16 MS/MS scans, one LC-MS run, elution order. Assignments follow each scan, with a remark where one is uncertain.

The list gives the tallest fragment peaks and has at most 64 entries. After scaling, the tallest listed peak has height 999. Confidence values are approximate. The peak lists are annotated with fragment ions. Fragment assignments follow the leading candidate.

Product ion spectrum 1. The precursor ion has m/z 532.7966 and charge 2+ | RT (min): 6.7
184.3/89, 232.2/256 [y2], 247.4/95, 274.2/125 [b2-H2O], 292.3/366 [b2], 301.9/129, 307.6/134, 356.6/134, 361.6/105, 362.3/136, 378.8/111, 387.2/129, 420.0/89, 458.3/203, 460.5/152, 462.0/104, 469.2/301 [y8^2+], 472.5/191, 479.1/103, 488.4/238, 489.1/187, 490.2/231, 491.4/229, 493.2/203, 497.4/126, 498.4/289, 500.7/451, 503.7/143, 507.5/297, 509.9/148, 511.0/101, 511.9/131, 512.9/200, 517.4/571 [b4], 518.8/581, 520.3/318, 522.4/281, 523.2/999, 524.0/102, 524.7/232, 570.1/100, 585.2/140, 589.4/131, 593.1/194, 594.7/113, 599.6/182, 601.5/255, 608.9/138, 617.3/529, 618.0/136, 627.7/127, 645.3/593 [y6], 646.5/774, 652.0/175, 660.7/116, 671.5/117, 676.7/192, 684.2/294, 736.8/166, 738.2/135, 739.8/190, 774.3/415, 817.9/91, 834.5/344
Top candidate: KYKPTTNGR, 50%
Precursor neutral mass: 1063.579 Da

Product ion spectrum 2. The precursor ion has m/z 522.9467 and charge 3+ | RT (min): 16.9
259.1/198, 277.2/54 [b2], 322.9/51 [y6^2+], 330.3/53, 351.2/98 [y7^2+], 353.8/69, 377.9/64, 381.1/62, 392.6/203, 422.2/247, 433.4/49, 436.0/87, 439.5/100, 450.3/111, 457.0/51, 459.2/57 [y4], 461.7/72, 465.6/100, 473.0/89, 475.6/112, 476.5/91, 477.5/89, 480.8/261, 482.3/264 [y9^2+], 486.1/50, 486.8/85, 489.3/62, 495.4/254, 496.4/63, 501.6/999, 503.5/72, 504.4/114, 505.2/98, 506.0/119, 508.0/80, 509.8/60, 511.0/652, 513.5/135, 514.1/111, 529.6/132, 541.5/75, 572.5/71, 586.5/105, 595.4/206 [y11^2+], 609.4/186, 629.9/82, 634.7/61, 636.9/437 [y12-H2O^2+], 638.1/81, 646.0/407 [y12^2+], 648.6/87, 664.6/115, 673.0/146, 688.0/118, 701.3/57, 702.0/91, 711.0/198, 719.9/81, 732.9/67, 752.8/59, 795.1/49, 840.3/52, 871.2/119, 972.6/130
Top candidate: M[+15.9949]ETIIM[+15.9949]DGKGLAKK, 85%
Explained intensity: 18%
Backbone bonds with an ion: 6 of 13
Source protein: Bifunctional protein FolD (folD, A0A2T5IKH1)
Location: 1-14
Species: Trichococcus patagoniensis
Precursor neutral mass: 1565.818 Da

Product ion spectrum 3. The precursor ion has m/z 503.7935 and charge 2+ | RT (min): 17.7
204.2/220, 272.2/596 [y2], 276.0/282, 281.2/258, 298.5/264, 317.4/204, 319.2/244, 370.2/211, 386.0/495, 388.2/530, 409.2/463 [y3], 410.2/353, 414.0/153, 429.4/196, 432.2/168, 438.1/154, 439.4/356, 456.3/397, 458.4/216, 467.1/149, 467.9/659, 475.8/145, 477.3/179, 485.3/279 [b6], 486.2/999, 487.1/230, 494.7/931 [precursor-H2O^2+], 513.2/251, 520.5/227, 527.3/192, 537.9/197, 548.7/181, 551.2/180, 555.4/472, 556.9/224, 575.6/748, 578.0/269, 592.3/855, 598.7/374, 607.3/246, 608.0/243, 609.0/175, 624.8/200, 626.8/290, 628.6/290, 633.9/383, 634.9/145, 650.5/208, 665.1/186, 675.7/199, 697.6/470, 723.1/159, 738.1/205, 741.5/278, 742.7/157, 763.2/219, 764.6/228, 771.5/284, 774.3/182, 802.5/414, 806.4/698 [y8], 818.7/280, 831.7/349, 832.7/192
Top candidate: SLGGAVIHPR, 40%
Precursor neutral mass: 1005.572 Da

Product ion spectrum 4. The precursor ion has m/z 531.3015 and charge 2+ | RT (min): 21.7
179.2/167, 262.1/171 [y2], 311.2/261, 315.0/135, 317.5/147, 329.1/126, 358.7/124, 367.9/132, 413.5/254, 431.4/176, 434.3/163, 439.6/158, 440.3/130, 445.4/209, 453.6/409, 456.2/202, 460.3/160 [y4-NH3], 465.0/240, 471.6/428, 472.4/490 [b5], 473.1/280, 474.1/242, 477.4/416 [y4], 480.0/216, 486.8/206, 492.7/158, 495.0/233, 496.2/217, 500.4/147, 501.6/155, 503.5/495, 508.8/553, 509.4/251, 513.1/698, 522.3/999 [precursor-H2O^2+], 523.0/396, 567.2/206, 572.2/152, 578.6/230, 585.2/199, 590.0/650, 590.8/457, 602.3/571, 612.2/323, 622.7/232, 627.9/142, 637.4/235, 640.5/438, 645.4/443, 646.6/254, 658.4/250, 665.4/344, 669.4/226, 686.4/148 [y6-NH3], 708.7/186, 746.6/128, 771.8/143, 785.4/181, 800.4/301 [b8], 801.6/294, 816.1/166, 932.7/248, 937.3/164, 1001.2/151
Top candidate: SSAILINTSR, 55%
Precursor neutral mass: 1060.588 Da

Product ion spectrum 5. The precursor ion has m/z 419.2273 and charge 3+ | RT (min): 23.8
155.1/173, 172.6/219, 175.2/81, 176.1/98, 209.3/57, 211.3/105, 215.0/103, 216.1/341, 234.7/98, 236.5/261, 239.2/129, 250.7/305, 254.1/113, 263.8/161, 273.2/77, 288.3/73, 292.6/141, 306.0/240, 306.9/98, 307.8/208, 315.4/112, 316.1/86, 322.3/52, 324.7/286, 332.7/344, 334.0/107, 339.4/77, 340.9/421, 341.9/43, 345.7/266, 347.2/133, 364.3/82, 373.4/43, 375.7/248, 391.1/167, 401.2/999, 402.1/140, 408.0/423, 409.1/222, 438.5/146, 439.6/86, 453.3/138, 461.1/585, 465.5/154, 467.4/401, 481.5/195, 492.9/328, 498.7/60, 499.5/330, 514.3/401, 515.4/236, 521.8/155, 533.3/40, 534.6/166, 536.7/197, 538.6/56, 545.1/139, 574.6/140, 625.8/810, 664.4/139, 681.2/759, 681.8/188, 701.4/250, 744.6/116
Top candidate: no reliable match
Precursor neutral mass: 1254.660 Da

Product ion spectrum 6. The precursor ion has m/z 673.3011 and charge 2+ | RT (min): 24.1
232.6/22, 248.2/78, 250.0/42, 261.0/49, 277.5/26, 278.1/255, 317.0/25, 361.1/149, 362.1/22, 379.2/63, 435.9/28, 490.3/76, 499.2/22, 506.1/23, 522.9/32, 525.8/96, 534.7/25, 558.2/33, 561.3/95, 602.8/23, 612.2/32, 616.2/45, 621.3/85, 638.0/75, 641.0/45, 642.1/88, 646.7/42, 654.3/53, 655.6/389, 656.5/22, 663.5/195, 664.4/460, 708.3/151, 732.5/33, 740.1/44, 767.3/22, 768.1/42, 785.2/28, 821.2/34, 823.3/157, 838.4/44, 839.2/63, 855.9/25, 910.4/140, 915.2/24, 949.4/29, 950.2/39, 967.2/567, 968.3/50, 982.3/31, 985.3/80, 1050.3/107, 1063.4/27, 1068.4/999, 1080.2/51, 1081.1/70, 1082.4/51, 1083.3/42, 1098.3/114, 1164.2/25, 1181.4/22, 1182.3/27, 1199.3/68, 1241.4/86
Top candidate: unidentified
Precursor neutral mass: 1344.588 Da

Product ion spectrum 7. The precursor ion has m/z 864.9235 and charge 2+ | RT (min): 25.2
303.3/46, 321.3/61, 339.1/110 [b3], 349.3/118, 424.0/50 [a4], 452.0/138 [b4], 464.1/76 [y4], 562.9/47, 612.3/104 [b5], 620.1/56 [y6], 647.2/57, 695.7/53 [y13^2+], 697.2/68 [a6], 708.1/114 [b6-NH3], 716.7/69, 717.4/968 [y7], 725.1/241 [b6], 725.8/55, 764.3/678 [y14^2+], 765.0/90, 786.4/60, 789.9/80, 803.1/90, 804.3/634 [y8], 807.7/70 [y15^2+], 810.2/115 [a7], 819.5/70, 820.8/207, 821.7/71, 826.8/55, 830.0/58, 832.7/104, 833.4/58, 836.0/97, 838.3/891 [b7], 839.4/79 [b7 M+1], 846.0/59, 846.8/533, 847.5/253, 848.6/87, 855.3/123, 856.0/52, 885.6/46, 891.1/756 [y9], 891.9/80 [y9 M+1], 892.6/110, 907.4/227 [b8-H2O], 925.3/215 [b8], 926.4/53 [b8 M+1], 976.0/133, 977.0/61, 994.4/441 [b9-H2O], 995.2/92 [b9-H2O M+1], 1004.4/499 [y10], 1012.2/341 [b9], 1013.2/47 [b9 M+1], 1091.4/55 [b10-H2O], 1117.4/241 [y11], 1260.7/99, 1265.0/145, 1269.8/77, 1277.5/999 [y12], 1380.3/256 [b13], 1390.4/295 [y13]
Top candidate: NSHIC[+57.0215]LLSSPGVDSSR, 99%
Explained intensity: 73%
Backbone bonds with an ion: 12 of 15
Source protein: Glycosyl transferase family 1 (C8U37_10243, A0A2T5IQ76)
Location: 226-241
Species: Trichococcus patagoniensis
Precursor neutral mass: 1727.832 Da

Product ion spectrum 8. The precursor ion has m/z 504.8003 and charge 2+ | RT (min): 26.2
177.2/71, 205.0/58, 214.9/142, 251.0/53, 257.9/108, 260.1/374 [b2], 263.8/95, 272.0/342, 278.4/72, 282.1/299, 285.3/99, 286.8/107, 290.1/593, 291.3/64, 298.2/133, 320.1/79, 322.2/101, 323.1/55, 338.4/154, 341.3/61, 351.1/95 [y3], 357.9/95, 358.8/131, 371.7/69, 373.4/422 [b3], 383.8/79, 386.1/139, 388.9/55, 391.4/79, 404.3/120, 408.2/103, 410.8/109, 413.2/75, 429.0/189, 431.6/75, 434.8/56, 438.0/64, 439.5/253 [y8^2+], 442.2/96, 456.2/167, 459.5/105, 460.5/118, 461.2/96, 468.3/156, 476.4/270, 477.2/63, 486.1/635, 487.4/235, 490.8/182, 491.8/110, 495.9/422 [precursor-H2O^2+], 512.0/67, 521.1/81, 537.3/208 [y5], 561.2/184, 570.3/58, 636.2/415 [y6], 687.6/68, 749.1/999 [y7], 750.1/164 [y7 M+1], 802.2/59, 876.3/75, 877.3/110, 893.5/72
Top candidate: MKIVVSGFK, 98%
Explained intensity: 32%
Backbone bonds with an ion: 5 of 8
Source protein: 4-hydroxy-tetrahydrodipicolinate reductase (dapB, A0A2T5ILL8)
Location: 1-9
Species: Trichococcus patagoniensis
Precursor neutral mass: 1007.586 Da

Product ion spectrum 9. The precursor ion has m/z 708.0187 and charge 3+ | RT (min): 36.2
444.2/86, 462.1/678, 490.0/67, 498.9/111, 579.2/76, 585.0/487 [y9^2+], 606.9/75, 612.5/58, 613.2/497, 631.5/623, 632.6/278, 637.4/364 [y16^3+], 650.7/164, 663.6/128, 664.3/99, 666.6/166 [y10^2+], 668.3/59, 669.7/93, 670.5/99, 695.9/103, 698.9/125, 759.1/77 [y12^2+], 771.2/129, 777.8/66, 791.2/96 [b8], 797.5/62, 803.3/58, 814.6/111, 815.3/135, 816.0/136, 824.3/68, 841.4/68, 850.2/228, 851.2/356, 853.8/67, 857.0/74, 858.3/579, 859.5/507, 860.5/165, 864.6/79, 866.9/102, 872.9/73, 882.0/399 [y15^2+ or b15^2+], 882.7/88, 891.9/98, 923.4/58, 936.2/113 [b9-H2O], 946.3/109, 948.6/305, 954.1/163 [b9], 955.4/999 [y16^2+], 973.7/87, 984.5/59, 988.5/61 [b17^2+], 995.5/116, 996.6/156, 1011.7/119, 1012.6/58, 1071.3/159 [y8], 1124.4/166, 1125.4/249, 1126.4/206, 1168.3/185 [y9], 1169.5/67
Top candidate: LVM[+15.9949]GTSADYPPYEWHLVK, 99%
Explained intensity: 28%
Backbone bonds with an ion: 6 of 17
Source protein: Amino acid ABC transporter substrate-binding protein (PAAT family) (C8U37_11459, A0A2T5IHJ0)
Location: 52-69
Species: Trichococcus patagoniensis
Precursor neutral mass: 2121.034 Da

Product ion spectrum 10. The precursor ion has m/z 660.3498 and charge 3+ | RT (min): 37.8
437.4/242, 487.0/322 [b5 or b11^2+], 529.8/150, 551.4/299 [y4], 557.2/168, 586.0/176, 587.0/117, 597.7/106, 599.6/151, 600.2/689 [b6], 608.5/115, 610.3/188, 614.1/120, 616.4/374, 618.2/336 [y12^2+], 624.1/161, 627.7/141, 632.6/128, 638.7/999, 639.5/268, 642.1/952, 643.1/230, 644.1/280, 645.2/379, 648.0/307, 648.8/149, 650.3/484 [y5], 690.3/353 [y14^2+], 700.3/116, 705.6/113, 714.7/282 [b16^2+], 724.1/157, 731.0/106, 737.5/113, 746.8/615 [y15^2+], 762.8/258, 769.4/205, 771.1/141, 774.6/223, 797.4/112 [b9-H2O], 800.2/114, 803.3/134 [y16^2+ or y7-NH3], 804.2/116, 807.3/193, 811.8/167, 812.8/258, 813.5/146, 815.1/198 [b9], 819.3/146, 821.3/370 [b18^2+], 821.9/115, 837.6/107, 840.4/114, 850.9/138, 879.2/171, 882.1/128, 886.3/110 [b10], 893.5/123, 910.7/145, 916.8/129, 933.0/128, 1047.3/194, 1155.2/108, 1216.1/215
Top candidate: SGQTLLGSAASGEGLVNVYR, 99%
Explained intensity: 29%
Backbone bonds with an ion: 8 of 19
Source protein: Uncharacterized protein (AIM24 family) (C8U37_11827, A0A2T5IEH8)
Location: 222-241
Species: Trichococcus patagoniensis
Precursor neutral mass: 1978.028 Da

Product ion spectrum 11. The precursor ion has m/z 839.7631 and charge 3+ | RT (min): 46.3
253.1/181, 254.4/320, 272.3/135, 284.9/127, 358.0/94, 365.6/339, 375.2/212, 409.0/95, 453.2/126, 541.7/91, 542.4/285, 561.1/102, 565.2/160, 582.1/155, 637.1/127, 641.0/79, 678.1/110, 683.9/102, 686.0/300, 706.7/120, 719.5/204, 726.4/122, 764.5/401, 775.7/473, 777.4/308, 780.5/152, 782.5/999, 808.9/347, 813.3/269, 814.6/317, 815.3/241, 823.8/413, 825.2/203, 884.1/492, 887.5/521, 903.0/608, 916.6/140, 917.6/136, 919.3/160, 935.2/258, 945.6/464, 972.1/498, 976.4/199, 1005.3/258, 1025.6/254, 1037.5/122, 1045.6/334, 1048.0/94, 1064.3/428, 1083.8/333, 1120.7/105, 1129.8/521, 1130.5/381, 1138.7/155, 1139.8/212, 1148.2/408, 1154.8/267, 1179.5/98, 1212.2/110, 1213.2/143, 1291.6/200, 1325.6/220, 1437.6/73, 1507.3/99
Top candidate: no reliable match
Precursor neutral mass: 2516.267 Da

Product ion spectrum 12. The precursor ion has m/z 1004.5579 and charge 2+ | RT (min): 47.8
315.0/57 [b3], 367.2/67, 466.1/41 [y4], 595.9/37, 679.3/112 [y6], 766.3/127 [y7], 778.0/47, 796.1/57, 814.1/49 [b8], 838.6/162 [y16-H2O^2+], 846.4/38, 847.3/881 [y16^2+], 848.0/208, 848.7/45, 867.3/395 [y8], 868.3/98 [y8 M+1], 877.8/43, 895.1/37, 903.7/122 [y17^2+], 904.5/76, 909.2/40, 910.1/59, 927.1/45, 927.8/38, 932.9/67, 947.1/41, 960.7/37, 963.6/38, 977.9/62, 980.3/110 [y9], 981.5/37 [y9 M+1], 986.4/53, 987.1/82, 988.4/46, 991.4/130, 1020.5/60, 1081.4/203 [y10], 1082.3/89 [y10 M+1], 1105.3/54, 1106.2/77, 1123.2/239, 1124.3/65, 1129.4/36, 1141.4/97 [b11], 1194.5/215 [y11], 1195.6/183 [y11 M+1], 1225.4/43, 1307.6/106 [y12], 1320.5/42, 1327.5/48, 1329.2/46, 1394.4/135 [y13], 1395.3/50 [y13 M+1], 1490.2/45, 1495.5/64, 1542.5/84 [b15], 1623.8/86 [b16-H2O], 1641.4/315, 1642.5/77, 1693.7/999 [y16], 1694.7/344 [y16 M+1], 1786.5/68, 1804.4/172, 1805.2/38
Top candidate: NSIPTTSILTITSNVVYGK, 99%
Explained intensity: 62%
Backbone bonds with an ion: 11 of 18
Source protein: Formate acetyltransferase (C8U37_10827, A0A2T5IKY9)
Location: 584-602
Species: Trichococcus patagoniensis
Precursor neutral mass: 2007.101 Da

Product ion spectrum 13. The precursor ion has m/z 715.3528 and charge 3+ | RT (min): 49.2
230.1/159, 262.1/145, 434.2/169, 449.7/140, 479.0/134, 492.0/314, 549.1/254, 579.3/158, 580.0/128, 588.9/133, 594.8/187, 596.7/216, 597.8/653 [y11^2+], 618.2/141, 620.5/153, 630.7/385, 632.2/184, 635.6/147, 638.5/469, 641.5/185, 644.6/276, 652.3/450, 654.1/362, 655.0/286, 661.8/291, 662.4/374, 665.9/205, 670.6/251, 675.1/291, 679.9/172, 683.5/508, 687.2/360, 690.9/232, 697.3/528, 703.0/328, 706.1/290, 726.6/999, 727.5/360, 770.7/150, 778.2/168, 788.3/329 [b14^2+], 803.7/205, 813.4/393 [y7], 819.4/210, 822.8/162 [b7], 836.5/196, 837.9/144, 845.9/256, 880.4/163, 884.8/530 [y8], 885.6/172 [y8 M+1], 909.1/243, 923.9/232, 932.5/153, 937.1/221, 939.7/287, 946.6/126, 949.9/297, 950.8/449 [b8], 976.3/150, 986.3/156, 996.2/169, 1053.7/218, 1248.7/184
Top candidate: TAEMFEIQPNVALMSFSTK, 90%
Explained intensity: 16%
Backbone bonds with an ion: 5 of 18
Source protein: Phosphate acetyltransferase (C8U37_12332, A0A2T5IBR3)
Location: 224-242
Species: Trichococcus patagoniensis
Precursor neutral mass: 2143.037 Da

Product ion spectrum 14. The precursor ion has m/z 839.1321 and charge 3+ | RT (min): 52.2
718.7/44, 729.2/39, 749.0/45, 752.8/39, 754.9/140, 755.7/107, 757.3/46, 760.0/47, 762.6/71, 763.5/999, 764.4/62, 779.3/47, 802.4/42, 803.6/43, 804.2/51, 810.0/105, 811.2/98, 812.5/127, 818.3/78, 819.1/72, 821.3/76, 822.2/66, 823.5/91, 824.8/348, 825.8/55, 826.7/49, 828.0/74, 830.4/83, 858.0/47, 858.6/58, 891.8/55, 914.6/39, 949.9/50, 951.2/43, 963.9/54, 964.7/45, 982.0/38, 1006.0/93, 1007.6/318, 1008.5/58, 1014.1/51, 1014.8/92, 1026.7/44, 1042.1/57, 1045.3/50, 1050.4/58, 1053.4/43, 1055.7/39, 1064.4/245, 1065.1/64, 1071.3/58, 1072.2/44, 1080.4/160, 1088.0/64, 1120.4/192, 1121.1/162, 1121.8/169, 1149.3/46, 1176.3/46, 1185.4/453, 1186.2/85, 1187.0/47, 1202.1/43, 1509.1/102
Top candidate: unknown
Precursor neutral mass: 2514.374 Da

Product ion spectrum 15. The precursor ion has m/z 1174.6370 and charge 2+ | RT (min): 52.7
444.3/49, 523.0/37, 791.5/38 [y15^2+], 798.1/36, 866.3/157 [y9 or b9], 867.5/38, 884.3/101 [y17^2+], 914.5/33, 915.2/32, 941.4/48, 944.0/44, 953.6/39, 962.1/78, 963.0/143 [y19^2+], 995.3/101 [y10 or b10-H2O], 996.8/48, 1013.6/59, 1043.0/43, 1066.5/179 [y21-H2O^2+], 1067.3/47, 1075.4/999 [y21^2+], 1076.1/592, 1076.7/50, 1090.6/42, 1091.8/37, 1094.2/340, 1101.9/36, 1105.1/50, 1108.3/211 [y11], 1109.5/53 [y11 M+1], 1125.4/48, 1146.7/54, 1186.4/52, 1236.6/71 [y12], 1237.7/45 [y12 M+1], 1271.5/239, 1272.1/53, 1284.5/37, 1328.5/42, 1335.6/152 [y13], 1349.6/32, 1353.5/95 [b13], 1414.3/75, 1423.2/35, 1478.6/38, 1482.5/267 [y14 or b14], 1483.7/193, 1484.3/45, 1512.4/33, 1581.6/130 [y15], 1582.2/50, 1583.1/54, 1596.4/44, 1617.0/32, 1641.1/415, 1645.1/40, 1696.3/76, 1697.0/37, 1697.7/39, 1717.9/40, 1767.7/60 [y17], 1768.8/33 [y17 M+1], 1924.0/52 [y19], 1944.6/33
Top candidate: VVPEGVADVFVKLESFNAGGSVK, 99%
Explained intensity: 44%
Backbone bonds with an ion: 8 of 22
Source protein: Cysteine synthase (C8U37_10336, A0A2T5IP97)
Location: 23-45
Species: Trichococcus patagoniensis
Precursor neutral mass: 2347.259 Da

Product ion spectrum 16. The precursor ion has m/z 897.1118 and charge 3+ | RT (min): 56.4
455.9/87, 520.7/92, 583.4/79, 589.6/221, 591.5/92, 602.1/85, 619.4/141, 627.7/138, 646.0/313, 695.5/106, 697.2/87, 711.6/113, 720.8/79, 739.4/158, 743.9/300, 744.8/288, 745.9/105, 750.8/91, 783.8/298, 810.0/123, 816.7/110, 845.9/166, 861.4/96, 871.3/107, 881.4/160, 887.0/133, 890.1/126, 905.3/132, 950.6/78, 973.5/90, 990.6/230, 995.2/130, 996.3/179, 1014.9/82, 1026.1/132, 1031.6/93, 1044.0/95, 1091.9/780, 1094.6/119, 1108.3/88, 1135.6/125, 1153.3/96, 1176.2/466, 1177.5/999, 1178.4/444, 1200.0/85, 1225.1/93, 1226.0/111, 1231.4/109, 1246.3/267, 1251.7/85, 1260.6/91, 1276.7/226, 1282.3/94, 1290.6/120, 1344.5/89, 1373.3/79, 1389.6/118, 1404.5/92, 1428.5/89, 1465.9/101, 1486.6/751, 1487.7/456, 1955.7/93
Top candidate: none found
Precursor neutral mass: 2688.314 Da

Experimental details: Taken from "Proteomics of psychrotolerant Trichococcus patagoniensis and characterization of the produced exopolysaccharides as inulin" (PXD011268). The analysed material came from Trichococcus patagoniensis. Experimental condition: strain: DSM 18806T; material: cells; treatment: growth at 30 °C; extract: French press lysate, in-gel tryptic digest; fraction: gel slice c. Cleavage enzyme: trypsin. Fragmentation: CID; instrument: LTQ Orbitrap. Fragments were measured at unit resolution, so match them within 0.5 m/z.